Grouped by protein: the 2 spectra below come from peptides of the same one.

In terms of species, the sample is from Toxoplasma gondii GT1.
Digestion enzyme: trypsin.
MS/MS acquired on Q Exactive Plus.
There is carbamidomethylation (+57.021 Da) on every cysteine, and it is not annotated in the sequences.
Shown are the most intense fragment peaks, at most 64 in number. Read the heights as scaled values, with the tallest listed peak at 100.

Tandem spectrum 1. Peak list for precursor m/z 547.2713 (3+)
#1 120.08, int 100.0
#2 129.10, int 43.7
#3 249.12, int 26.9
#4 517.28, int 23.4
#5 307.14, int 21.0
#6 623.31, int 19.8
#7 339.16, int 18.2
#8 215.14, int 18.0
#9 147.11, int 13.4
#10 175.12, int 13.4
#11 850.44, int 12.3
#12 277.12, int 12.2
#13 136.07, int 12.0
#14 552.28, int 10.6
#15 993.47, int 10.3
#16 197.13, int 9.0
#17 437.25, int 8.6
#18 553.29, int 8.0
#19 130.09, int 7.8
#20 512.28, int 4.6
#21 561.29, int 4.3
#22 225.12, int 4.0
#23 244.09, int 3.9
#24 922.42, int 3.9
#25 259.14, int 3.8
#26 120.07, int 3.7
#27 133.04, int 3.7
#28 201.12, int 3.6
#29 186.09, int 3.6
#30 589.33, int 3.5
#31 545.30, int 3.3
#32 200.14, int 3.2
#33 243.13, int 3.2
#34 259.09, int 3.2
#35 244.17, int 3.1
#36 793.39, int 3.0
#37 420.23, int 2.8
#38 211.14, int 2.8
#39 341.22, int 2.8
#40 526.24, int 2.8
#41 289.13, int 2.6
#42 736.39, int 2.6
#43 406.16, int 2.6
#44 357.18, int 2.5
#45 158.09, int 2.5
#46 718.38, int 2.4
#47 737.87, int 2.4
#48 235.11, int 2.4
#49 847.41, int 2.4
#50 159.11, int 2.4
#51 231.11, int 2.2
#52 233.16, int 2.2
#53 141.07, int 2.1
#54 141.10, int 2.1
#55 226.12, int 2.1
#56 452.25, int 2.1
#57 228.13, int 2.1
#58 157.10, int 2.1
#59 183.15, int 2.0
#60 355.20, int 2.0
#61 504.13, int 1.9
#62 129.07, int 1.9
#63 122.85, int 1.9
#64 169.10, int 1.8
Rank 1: FEELKAEFEPLCK [0.99]
Labelled peaks: y1 (147.11) | y2 (307.14) | y3 (420.23) | y4 (517.28) | y4(2+) (259.14) | y6 (793.39) | y7 (922.42) | y8 (993.47) | y9(2+) (561.29) | b2 (277.12) | b3 (406.16) | b6 (718.38) | b7 (847.41) | y1-18 (129.10) | y1-17 (130.09) | y2-18 (289.13) | y9-18(2+) (552.28) | y12-18(2+) (737.87) | a2 (249.12) | internal PL-28 (183.15) | internal KA (200.14) | internal PL (211.14) | internal EL-28 (215.14) | internal EL-18 (225.12) | internal EL (243.13) | internal EE (259.09) | immonium F (120.08) | immonium C(cam) (133.04)

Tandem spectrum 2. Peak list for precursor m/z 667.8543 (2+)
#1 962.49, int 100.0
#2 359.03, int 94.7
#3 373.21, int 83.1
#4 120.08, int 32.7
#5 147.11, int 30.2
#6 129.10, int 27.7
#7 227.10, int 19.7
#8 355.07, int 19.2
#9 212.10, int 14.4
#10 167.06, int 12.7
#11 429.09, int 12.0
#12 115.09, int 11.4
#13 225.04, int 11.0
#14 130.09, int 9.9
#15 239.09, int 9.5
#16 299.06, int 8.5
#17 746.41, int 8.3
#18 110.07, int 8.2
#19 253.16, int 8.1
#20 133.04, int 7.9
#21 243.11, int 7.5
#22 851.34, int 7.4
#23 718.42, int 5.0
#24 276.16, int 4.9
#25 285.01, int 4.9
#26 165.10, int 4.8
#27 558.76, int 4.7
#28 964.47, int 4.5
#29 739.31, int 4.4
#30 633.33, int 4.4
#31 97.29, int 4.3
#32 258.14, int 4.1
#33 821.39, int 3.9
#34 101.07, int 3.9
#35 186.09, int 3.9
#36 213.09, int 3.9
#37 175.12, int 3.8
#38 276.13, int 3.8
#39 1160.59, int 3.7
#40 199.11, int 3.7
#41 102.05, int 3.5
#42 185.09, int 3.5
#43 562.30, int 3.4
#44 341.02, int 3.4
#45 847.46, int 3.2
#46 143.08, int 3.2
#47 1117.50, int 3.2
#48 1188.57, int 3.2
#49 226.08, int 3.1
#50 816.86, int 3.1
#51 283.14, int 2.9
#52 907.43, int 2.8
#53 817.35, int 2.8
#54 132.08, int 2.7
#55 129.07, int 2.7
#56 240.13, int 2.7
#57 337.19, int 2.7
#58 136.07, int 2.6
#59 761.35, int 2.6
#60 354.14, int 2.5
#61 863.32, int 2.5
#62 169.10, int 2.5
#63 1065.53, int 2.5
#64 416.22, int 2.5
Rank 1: IRYEAITDPEK [0.99]
Labelled peaks: y1 (147.11) | y2 (276.16) | y3 (373.21) | b4 (562.30) | b5 (633.33) | b6 (746.41) | b7 (847.46) | b8 (962.49) | b10 (1188.57) | y1-18 (129.10) | y1-17 (130.09) | y2-18 (258.14) | b2-17 (253.16) | b3-17 (416.22) | a6 (718.42) | a10 (1160.59) | immonium E (102.05) | immonium Y (136.07)

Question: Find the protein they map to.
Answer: Heat shock protein HSP90 (TGGT1_288380, A0A125YVB6).

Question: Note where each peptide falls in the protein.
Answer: IRYEAITDPEK (46-56), FEELKAEFEPLCK (538-550).

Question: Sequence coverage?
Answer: 3% of the sequence (24 out of 708 residues).